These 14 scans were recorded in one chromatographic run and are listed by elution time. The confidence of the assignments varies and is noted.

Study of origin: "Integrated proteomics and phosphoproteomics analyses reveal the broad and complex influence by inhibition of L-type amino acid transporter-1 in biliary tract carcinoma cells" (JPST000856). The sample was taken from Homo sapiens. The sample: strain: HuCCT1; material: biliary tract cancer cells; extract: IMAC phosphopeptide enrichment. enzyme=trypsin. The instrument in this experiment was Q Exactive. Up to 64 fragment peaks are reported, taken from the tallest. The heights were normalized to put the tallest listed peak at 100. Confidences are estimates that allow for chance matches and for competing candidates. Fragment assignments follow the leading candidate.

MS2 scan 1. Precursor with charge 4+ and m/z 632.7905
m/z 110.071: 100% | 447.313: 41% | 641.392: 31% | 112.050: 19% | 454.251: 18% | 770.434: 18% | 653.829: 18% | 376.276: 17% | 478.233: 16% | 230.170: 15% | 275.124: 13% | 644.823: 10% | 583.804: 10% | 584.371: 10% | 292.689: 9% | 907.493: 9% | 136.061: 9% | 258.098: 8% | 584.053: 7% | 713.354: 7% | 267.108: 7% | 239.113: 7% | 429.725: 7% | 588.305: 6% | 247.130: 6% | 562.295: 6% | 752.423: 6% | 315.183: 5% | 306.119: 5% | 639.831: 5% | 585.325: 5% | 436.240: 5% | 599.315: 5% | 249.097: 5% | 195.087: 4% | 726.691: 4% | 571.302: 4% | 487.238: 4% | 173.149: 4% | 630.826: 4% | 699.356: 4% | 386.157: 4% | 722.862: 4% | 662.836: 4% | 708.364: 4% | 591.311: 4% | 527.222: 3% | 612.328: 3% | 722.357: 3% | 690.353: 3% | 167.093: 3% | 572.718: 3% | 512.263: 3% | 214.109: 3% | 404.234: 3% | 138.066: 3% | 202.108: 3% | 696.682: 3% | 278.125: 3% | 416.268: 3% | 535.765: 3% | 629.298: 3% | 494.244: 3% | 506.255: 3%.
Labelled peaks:
376.276	y1 +K(+229.16)
447.313	y2 +A
584.371	y3 +H
292.689	y3(2+)
641.392	y4 +G
770.434	y5 +E
907.493	y6 +H
454.251	y6(2+)
591.311	y8(2+) +HH
404.234	b2 +(+229.16)-SS
752.423	y5-H2O
315.183	b4-H3PO4(2+)
527.222	b7-H3PO4(2+)
167.093	GH-CO internal
195.087	GH internal
239.113	HE-CO internal
247.130	HH-CO internal
249.097	HE-H2O internal
267.108	HE internal
275.124	HH internal
110.071	imm(H)
230.170	intact tag
What it could be: {"(+229.16)-SSS(+79.97)RPC(+57.02)S(+79.97)PVHHHEGHAK(+229.16)": "75%", "(+229.16)-S(+79.97)SSRPC(+57.02)S(+79.97)PVHHHEGHAK(+229.16)": "10%", "(+229.16)-SS(+79.97)SRPC(+57.02)S(+79.97)PVHHHEGHAK(+229.16)": "10%"}
Same sequence; the site is what is uncertain.
Observed mass: 2527.133 Da

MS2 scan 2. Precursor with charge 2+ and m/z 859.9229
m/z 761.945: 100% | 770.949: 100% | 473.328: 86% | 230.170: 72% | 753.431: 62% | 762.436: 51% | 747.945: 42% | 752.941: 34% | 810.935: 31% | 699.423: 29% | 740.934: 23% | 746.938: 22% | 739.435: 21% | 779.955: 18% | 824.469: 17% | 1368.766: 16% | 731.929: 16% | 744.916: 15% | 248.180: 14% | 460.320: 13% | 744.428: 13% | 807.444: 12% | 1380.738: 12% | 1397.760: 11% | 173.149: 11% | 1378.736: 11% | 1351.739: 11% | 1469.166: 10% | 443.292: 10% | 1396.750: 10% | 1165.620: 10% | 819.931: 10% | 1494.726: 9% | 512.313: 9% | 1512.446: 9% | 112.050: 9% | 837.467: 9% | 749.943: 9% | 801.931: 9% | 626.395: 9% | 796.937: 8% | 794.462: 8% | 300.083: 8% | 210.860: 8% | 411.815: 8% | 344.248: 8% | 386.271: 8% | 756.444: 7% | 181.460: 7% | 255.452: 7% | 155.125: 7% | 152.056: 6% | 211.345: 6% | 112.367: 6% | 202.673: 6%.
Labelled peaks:
473.328	y2 +PK(+229.16)
699.423	y4 +PE
386.271	b1 +(+229.16)-R
443.292	b2 +G
512.313	b3-H3PO4
810.935	precursor-H3PO4(2+)
230.170	intact tag
What it could be: {"(+229.16)-RGS(+79.97)RS(+79.97)SPEPK(+229.16)": "45%", "(+229.16)-RGS(+79.97)RSS(+79.97)PEPK(+229.16)": "35%", "(+229.16)-RGSRS(+79.97)S(+79.97)PEPK(+229.16)": "15%"}
Same sequence; the site is what is uncertain.
Observed mass: 1717.831 Da

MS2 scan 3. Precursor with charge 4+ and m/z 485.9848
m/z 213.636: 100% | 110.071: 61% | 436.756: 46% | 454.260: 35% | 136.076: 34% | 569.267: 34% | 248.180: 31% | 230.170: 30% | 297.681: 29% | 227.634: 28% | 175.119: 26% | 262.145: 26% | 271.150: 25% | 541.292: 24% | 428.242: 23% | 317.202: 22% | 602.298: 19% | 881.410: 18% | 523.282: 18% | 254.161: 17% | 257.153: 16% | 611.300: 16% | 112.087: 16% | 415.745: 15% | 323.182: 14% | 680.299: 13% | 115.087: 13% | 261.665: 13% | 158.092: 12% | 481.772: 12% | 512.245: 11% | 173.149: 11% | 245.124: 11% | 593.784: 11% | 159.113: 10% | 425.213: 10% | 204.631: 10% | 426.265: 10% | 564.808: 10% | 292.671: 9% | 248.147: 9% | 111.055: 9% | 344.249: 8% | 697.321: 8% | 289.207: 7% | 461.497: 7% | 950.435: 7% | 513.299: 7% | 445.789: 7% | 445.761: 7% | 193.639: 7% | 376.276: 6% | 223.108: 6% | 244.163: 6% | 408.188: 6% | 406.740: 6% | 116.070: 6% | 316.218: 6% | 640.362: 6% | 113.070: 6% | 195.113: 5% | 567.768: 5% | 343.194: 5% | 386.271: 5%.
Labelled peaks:
175.119	y1 +R
425.213	y3 +YS
512.245	y4 +S
569.267	y5 +G
697.321	y6 +Q
881.410	y8 +PS
317.202	b1 +(+229.16)-S
454.260	b2 +H
227.634	b2(2+)
541.292	b3 +S
271.150	b3(2+)
640.362	b4 +V
158.092	y1-NH3
245.124	y2-NH3
408.188	y3-NH3
680.299	y6-NH3
950.435	y9-H3PO4
602.298	y11-H3PO4(2+)
523.282	b3-H2O
262.145	b3-H2O(2+)
481.772	b7-H3PO4(2+)
289.207	a1
426.265	a2
513.299	a3
254.161	PR internal
110.071	imm(H)
112.087	imm(R-NH3)
136.076	imm(Y)
230.170	intact tag
What it could be: {"(+229.16)-SHSVPRS(+79.97)PSQGSYSR": "99%"}
Calculated mass: 1939.9104 Da
Explained intensity: 53%
Cleavages seen: 10 of 14
Observed mass: 1939.910 Da

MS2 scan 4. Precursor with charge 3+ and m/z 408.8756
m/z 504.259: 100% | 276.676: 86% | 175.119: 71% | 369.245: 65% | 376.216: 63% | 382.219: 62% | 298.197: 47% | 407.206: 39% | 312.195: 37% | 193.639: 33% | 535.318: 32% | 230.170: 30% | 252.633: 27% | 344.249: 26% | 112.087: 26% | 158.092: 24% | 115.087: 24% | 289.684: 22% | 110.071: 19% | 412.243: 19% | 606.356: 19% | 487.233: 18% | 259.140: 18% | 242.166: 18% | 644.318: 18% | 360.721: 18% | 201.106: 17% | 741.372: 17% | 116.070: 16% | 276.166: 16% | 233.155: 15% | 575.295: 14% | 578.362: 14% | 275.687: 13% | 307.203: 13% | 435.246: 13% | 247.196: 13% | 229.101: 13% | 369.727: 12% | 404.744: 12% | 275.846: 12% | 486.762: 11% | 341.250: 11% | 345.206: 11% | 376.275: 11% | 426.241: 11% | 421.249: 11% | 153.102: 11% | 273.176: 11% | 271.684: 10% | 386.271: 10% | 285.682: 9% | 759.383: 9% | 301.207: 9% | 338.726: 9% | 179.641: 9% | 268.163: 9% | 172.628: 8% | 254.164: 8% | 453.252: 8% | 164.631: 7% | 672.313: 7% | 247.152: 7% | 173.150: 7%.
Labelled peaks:
175.119	y1 +R
276.166	y2 +T
407.206	y3 +M
504.259	y4 +P
252.633	y4(2+)
575.295	y5 +A
386.271	b1 +(+229.16)-R
193.639	b1(2+)
242.166	b2(2+) +P
158.092	y1-NH3
259.140	y2-NH3
487.233	y4-NH3
644.318	y6-H3PO4
741.372	y7-H3PO4
276.676	b3-H3PO4(2+)
312.195	b4-H3PO4(2+)
360.721	b5-H3PO4(2+)
426.241	b6-H3PO4(2+)
376.216	precursor-H3PO4(3+)
201.106	PM-CO internal
229.101	PM internal
112.087	imm(R-NH3)
230.170	intact tag
What it could be: {"(+229.16)-RPS(+79.97)APMTR": "99%"}
Calculated mass: 1223.6049 Da
Explained intensity: 52%
Cleavages seen: 7 of 7
Observed mass: 1223.605 Da

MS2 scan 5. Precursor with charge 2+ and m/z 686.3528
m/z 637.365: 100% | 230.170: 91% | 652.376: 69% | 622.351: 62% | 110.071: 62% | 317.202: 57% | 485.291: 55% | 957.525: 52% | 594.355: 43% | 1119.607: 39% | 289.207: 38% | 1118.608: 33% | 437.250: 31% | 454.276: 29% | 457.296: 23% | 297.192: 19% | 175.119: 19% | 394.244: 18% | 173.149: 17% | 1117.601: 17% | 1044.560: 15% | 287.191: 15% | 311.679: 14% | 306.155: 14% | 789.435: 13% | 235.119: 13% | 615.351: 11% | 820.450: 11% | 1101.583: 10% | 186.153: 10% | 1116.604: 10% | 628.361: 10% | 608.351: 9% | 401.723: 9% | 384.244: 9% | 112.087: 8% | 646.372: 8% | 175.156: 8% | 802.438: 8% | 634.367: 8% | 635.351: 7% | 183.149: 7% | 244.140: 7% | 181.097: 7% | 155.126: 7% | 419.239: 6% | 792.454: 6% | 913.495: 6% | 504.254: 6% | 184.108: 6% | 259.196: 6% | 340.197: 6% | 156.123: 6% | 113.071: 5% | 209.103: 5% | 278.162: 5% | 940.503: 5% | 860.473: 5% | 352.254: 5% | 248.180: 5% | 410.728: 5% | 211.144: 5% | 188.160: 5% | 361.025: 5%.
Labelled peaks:
175.119	y1 +R
317.202	b1 +(+229.16)-S
485.291	b3 +PA
622.351	b4 +H
820.450	b6 +PT
410.728	b6(2+)
244.140	y2-H3PO4
454.276	y4-H3PO4
278.162	y5-H3PO4(2+)
652.376	y6-H3PO4
789.435	y7-H3PO4
860.473	y8-H3PO4
957.525	y9-H3PO4
802.438	b6-H2O
401.723	b6-H2O(2+)
289.207	a1
457.296	a3
594.355	a4
792.454	a6
637.365	precursor-H3PO4(2+)
183.149	PL-CO internal
209.103	AH internal
211.144	PL internal
235.119	HP internal
306.155	PAH internal
504.254	PAHPT internal
110.071	imm(H)
112.087	imm(R-NH3)
230.170	intact tag
What it could be: {"(+229.16)-SPAHPTPLS(+79.97)R": "99%"}
Calculated mass: 1370.6911 Da
Explained intensity: 68%
Cleavages seen: 5 of 9
Observed mass: 1370.691 Da

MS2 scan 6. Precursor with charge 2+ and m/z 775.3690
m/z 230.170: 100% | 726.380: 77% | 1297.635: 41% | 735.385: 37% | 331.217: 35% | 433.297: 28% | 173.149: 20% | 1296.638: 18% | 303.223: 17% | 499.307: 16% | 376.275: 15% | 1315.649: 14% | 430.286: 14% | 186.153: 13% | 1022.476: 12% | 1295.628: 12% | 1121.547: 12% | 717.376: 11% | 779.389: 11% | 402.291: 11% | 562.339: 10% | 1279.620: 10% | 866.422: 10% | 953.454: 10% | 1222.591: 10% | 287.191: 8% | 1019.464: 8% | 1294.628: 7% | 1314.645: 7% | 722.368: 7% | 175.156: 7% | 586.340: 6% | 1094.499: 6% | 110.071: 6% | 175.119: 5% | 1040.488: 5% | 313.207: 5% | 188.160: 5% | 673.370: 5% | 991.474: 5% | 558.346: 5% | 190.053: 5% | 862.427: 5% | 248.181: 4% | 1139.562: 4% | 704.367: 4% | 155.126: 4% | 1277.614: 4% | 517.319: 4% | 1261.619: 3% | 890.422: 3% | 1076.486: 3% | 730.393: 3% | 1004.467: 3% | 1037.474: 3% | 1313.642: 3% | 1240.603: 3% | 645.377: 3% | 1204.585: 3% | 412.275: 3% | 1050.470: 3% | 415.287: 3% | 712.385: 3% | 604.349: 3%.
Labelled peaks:
376.275	y1 +K(+229.16)
433.297	y2 +G
562.339	y3 +E
722.368	y4 +C(+57.02)
779.389	y5 +G
866.422	y6 +S
953.454	y7 +S
331.217	b1 +(+229.16)-T
430.286	b2 +V
415.287	y2-H2O
1022.476	y8-H3PO4
1121.547	y9-H3PO4
412.275	b2-H2O
499.307	b3-H3PO4
586.340	b4-H3PO4
673.370	b5-H3PO4
730.393	b6-H3PO4
890.422	b7-H3PO4
1019.464	b8-H3PO4
1076.486	b9-H3PO4
303.223	a1
402.291	a2
726.380	precursor-H3PO4(2+)
230.170	intact tag
What it could be: {"(+229.16)-TVS(+79.97)SSGC(+57.02)EGK(+229.16)": "85%", "(+229.16)-TVSS(+79.97)SGC(+57.02)EGK(+229.16)": "10%"}
Same sequence; the site is what is uncertain.
Calculated mass: 1548.7261 Da
Explained intensity: 57%
Cleavages seen: 9 of 9
Observed mass: 1548.723 Da

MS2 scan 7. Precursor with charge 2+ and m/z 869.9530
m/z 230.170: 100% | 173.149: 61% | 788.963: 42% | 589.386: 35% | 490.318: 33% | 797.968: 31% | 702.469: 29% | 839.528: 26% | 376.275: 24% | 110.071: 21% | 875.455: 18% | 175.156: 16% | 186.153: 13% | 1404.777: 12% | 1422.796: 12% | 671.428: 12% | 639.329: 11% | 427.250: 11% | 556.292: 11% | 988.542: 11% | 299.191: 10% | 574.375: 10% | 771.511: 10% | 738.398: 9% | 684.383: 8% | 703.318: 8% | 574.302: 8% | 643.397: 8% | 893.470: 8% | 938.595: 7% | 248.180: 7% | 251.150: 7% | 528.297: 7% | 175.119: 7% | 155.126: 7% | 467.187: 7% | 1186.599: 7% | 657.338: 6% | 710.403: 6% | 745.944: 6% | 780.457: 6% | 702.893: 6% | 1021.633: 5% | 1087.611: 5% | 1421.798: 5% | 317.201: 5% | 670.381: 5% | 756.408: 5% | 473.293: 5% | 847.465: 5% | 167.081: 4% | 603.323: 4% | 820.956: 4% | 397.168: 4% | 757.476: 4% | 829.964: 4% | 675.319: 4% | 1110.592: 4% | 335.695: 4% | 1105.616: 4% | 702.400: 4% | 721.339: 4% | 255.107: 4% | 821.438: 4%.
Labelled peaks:
376.275	y1 +K(+229.16)
490.318	y2 +N
589.386	y3 +V
702.469	y4 +L
839.528	y5 +H
938.595	y6 +V
397.168	b1 +(+229.16)-S(+79.97)
473.293	y2-NH3
1021.633	y7-CH4SO
427.250	b2-H3PO4
556.292	b3-H3PO4
820.956	precursor-H3PO4(2+)
110.071	imm(H)
230.170	intact tag
What it could be: {"(+229.16)-S(+79.97)QEM(+15.99)VHLVNK(+229.16)": "99%"}
Calculated mass: 1737.8891 Da
Explained intensity: 40%
Cleavages seen: 7 of 9
Observed mass: 1737.891 Da

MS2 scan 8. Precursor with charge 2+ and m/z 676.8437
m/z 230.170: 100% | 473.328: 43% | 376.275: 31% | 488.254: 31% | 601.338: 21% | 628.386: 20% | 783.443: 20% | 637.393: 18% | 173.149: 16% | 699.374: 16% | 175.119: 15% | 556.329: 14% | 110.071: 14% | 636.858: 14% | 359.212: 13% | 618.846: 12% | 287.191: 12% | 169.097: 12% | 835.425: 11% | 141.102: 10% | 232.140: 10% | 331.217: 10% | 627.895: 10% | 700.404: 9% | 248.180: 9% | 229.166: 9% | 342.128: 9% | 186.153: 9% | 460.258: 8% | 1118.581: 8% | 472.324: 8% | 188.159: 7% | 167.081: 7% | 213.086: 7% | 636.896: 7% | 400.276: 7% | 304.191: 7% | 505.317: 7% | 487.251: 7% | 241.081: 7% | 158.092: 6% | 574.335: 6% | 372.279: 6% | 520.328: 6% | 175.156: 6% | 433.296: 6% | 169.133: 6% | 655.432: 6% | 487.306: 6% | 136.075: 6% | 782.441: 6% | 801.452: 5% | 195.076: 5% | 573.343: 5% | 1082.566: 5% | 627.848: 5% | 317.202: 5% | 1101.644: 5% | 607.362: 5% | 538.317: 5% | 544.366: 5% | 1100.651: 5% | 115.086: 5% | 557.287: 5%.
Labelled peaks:
175.119	y1 +R
232.140	y2 +G
699.374	y7
287.191	b1 +(+229.16)-G
400.276	b2 +L
487.306	b3 +S
158.092	y1-NH3
556.329	b4-H3PO4
372.279	a2
627.848	precursor-H3PO4(2+)
230.170	intact tag
What it could be: {"(+229.16)-GLSS(+79.97)PLAGEGR": "90%"}
Calculated mass: 1351.6700 Da
Explained intensity: 27%
Cleavages seen: 6 of 10
Observed mass: 1351.673 Da

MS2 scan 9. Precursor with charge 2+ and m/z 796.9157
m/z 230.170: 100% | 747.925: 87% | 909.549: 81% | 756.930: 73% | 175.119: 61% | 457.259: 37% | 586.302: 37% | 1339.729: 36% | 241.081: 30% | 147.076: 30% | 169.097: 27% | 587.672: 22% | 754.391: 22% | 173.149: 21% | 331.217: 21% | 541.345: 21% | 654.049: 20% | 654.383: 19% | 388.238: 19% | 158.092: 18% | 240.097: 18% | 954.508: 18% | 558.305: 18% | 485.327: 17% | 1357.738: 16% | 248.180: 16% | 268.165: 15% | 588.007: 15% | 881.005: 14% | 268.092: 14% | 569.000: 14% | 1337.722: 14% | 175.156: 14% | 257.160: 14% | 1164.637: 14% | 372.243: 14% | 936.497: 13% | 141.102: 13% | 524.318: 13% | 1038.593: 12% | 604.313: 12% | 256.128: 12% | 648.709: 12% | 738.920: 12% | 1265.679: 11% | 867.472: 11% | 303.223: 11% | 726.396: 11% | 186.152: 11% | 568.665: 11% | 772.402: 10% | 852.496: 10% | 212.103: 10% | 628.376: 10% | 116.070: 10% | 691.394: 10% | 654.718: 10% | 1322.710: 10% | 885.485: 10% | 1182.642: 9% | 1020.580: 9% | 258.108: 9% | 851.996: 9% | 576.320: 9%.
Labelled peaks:
175.119	y1 +R
541.345	y5
628.376	y6 +S
909.549	y9 +PAL
1038.593	y10 +E
331.217	b1 +(+229.16)-T
388.238	b2 +G
158.092	y1-NH3
257.160	y2-NH3
524.318	y5-NH3
1020.580	y10-H2O
1164.637	y12-H3PO4
457.259	b3-H3PO4
586.302	b4-H3PO4
754.391	b6-H3PO4
867.472	b7-H3PO4
954.508	b8-H3PO4
303.223	a1
747.925	precursor-H3PO4(2+)
256.128	SPA internal
268.165	PAV internal
230.170	intact tag
What it could be: {"(+229.16)-TGS(+79.97)EPALSPAVVR": "99%"}
Calculated mass: 1591.8174 Da
Explained intensity: 48%
Cleavages seen: 7 of 12
Observed mass: 1591.817 Da

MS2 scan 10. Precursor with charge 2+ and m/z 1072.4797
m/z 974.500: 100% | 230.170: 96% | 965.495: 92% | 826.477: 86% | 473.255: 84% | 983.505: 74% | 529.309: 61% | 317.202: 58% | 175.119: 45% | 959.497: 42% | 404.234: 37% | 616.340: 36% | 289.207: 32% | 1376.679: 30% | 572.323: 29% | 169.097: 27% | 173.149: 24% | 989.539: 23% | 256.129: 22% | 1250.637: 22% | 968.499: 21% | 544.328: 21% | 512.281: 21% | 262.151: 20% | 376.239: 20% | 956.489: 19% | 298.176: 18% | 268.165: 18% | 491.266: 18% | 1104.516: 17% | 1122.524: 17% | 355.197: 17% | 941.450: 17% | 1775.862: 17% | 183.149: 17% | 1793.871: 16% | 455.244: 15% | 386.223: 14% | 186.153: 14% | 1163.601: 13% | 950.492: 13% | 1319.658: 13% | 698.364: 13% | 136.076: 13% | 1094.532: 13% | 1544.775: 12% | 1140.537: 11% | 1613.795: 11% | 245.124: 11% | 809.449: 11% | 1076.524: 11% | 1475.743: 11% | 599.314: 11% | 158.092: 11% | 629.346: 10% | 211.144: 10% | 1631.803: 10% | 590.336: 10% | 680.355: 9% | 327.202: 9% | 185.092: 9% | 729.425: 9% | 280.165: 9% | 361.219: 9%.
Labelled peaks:
175.119	y1 +R
262.151	y2 +S
361.219	y3 +V
529.309	y5 +PA
616.340	y6 +S
729.425	y7 +I
826.477	y8 +P
989.539	y9 +Y
1163.601	y11 +SS
1250.637	y12 +S
317.202	b1 +(+229.16)-S
404.234	b2 +S
158.092	y1-NH3
245.124	y2-NH3
512.281	y5-NH3
599.314	y6-NH3
809.449	y8-NH3
1319.658	y13-H3PO4
1376.679	y14-H3PO4
1475.743	y15-H3PO4
386.223	b2-H2O
473.255	b3-H3PO4
572.323	b4-H3PO4
629.346	b5-H3PO4
289.207	a1
376.239	a2
169.097	PA internal
183.149	PI-CO internal
185.092	SP internal
211.144	PI internal
256.129	SPA internal
268.165	PAV internal
280.165	PIS-H2O internal
298.176	PIS internal
355.197	SPAV internal
136.076	imm(Y)
230.170	intact tag
What it could be: {"(+229.16)-SSS(+79.97)VGS(+79.97)SSSYPISPAVSR": "85%", "(+229.16)-SSS(+79.97)VGSS(+79.97)SSYPISPAVSR": "5%"}
Same sequence; the site is what is uncertain.
Calculated mass: 2142.9439 Da
Explained intensity: 60%
Cleavages seen: 12 of 17
Observed mass: 2142.945 Da

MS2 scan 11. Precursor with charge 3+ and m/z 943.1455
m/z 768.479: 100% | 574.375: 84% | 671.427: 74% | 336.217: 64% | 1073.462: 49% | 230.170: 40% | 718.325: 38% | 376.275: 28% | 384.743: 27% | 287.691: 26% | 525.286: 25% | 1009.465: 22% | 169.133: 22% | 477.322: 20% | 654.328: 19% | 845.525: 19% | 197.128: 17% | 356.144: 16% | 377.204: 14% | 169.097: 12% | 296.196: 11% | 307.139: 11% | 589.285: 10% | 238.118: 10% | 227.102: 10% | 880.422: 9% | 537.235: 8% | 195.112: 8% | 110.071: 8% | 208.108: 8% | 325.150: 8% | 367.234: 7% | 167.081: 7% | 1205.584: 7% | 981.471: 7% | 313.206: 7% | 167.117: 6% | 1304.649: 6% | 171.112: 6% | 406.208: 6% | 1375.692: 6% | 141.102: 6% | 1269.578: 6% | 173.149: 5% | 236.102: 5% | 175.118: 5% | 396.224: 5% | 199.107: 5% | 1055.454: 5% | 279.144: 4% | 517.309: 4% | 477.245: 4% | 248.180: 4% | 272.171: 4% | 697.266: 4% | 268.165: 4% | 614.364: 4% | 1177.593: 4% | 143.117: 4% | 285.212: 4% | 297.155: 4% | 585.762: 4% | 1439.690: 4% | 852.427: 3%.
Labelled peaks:
376.275	y1 +K(+229.16)
477.322	y2 +T
574.375	y3 +P
287.691	y3(2+)
671.427	y4 +P
336.217	y4(2+)
768.479	y5 +P
384.743	y5(2+)
1177.593	y20(2+)
377.204	b1 +(+229.16)-M(+15.99)
589.285	b3 +PD
718.325	b4 +E
1073.462	b7 +PEE
1269.578	b9 +PV
1439.690	b11 +VA
525.286	b3-CH4SO
654.328	b4-CH4SO
880.422	b6-CH4SO
1009.465	b7-CH4SO
1055.454	b7-H2O
1205.584	b9-CH4SO
1304.649	b10-CH4SO
1375.692	b11-CH4SO
141.102	PA-CO internal
143.117	VA-CO internal
167.117	PP-CO internal
169.097	PA internal
169.133	PV-CO internal
171.112	VA internal
195.112	PP internal
197.128	PV internal
199.107	PT internal
227.102	EP internal
268.165	PAV internal
296.196	PVV internal
356.144	EPE internal
367.234	PVVA internal
697.266	PDEPEE internal
230.170	intact tag
What it could be: {"(+229.16)-M(+15.99)PDEPEEPVVAVSS(+79.97)PAVPPPTK(+229.16)": "70%", "(+229.16)-M(+15.99)PDEPEEPVVAVS(+79.97)SPAVPPPTK(+229.16)": "30%"}
Same sequence; the site is what is uncertain.
Observed mass: 2826.415 Da

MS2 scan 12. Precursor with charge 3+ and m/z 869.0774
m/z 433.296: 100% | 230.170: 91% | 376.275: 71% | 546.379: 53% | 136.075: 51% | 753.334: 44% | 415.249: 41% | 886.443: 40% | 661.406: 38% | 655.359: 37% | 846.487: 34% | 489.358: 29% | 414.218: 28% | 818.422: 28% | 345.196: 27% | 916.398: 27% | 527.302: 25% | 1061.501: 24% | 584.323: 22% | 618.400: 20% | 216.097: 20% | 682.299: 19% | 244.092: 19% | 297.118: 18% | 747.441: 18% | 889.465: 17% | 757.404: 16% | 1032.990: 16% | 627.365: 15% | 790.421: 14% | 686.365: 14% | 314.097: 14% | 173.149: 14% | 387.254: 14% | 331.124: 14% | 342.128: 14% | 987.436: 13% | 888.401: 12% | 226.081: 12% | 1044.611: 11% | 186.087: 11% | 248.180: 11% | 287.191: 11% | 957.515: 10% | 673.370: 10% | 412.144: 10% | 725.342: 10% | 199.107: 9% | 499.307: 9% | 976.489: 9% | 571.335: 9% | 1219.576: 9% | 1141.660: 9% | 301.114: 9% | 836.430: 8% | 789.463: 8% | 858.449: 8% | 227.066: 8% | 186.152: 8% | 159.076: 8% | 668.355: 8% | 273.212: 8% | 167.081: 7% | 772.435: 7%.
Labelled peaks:
376.275	y1 +K(+229.16)
433.296	y2 +G
546.379	y3 +L
661.406	y4 +D
789.463	y5 +Q
846.487	y6 +G
345.196	b1 +(+229.16)-D
682.299	b4 +S(+79.97)LG
753.334	b5 +A
916.398	b6 +Y
987.436	b7 +A
772.435	y5-NH3
957.515	y7-NH3
414.218	b2-H3PO4
527.302	b3-H3PO4
584.323	b4-H3PO4
655.359	b5-H3PO4
818.422	b6-H3PO4
889.465	b7-H3PO4
976.489	b8-H3PO4
1219.576	b10-H3PO4
725.342	a5
888.401	a6
159.076	AS internal
186.087	AN internal
216.097	SQ internal
244.092	QD internal
301.114	DAN internal
331.124	SQD internal
136.075	imm(Y)
230.170	intact tag
What it could be: {"(+229.16)-DS(+79.97)LGAYASQDANEQGQDLGK(+229.16)": "99%"}
Calculated mass: 2604.2111 Da
Explained intensity: 65%
Cleavages seen: 11 of 19
Observed mass: 2604.210 Da

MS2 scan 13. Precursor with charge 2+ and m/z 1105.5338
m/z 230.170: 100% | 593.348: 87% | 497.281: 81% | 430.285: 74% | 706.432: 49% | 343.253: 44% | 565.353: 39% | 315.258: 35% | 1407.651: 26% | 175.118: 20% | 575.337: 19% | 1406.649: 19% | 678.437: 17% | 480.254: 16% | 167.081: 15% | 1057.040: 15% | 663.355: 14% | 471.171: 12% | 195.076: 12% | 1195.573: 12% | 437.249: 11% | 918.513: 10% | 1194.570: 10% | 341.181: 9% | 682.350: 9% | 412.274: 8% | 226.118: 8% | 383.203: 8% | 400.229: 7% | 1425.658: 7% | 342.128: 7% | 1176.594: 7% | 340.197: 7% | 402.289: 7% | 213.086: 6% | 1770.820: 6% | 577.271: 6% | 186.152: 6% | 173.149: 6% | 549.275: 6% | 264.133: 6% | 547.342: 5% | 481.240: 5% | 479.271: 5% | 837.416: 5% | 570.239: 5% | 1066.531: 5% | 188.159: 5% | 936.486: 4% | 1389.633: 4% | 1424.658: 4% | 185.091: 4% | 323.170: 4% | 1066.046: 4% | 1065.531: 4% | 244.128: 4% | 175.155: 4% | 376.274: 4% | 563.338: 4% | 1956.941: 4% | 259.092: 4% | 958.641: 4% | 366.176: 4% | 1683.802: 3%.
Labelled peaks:
175.118	y1 +R
400.229	y3 +PQ
497.281	y4 +P
343.253	b1 +(+229.16)-I
430.285	b2 +S
593.348	b3 +Y
706.432	b4 +I
918.513	b6 +PD
1176.594	b8 +EE
383.203	y3-NH3
479.271	y4-H2O
480.254	y4-NH3
663.355	y6-H3PO4
837.416	y8-H3PO4
936.486	y9-H3PO4
1065.531	y10-H3PO4
1194.570	y11-H3PO4
1406.649	y13-H3PO4
412.274	b2-H2O
575.337	b3-H2O
315.258	a1
402.289	a2
565.353	a3
678.437	a4
167.081	SP-H2O internal
185.091	SP internal
213.086	PD internal
226.118	PQ internal
259.092	EE internal
323.170	PPQ internal
342.128	PDE internal
471.171	PDEE internal
570.239	PDEEV internal
230.170	intact tag
1066.531	y10-H3PO4 isotope
1195.573	y11-H3PO4 isotope
1407.651	y13-H3PO4 isotope
What it could be: {"(+229.16)-ISYIPDEEVSSPS(+79.97)PPQR": "95%"}
Calculated mass: 2209.0507 Da
Explained intensity: 83%
Cleavages seen: 9 of 16
Observed mass: 2209.053 Da

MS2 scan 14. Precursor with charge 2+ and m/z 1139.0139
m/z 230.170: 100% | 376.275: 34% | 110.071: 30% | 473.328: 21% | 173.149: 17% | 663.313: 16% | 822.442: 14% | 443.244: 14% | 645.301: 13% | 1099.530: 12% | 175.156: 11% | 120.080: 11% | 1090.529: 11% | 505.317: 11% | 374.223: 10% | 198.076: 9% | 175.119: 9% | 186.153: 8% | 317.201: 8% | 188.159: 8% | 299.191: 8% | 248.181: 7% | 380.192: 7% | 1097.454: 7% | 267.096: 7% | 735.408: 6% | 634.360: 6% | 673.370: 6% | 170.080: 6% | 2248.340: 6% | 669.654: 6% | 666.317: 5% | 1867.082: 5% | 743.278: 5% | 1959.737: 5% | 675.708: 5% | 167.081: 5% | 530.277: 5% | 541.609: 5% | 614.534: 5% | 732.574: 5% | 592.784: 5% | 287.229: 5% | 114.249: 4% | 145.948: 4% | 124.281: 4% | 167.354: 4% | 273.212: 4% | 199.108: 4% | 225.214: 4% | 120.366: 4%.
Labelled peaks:
376.275	y1 +K(+229.16)
505.317	y2 +E
634.360	y3 +E
735.408	y4 +T
822.442	y5 +S
317.201	b1 +(+229.16)-S
374.223	b2 +G
743.278	b5 +S(+79.97)SD
443.244	b3-H3PO4
530.277	b4-H3PO4
645.301	b5-H3PO4
1097.454	b9-H3PO4
120.080	imm(F)
230.170	intact tag
What it could be: {"(+229.16)-SGS(+79.97)SDSSYDFLSTEEK(+229.16)": "55%", "(+229.16)-SGSSDS(+79.97)SYDFLSTEEK(+229.16)": "20%", "(+229.16)-SGSSDSS(+79.97)YDFLSTEEK(+229.16)": "10%", "(+229.16)-SGSS(+79.97)DSSYDFLSTEEK(+229.16)": "10%"}
Same sequence; the site is what is uncertain.
Observed mass: 2276.013 Da